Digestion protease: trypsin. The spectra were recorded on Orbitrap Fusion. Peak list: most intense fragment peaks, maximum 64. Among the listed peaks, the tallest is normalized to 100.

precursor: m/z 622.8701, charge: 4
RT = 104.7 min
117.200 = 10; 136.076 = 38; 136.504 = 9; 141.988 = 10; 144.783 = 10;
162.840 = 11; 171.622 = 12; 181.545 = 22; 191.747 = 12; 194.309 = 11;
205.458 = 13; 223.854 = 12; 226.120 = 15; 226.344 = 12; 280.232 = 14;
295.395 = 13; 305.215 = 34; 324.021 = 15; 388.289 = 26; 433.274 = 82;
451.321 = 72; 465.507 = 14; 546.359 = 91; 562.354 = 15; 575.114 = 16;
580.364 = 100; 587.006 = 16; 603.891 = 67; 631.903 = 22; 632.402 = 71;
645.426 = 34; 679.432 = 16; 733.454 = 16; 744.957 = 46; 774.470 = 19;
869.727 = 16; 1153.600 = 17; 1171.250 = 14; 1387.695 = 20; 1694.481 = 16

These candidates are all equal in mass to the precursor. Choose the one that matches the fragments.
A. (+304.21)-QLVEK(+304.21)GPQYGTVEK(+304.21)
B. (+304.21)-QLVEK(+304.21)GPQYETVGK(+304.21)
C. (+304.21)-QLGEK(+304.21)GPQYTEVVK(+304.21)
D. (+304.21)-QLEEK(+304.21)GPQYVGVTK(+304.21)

Answer: A
In terms of matched b and y ions, the counts are 10 for A, 8 for B, 3 for C and 4 for D.

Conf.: 0.99
Ions assigned:
ion	m/z
y_1	451.321
y_2	580.364
y_3	679.432
b_1	433.274
b_2	546.359
b_3	645.426
b_4	774.470
b_5²⁺	603.891
b_6²⁺	632.402
b_8²⁺	744.957
y_2-H2O	562.354
int PQ	226.120
imm(Y)	136.076
cleaved tag	305.215